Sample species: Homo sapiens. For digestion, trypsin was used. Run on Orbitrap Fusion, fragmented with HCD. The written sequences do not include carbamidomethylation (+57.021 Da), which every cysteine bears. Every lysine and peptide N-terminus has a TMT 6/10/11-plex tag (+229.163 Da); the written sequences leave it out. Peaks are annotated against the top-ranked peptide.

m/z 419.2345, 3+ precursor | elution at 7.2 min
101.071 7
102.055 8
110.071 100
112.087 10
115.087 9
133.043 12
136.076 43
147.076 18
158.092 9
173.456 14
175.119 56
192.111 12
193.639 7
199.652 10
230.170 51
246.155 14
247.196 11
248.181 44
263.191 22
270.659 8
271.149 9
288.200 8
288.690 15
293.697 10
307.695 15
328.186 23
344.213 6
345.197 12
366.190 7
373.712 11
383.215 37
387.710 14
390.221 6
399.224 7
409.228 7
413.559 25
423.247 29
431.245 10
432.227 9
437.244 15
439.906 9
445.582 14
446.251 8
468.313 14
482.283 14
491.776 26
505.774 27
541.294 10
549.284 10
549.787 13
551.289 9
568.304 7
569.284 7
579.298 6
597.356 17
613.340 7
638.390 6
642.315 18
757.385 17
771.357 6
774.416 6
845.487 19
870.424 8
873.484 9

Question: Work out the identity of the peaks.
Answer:
175.119 → y1 +R
246.155 → y2 +A
383.215 → y3 +H
192.111 → y3++
482.283 → y4 +V
642.315 → y5 +C
771.357 → y6 +E
870.424 → y7 +V
193.639 → b1++ +R
307.695 → b3++ +VE
774.416 → b4 +C
387.710 → b4++
873.484 → b5 +V
437.244 → b5++
505.774 → b6++ +H
541.294 → b7++ +A
158.092 → y1-NH3
366.190 → y3-NH3
468.313 → b2-NH3
597.356 → b3-NH3
757.385 → b4-NH3
845.487 → a5
413.559 → precursor-NH3+++
102.055 → E immonium
110.071 → H immonium
112.087 → R-NH3 immonium
133.043 → C(cam) immonium
230.170 → cleaved tag

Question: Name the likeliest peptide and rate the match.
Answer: RVECVHAR
Match probability: 99%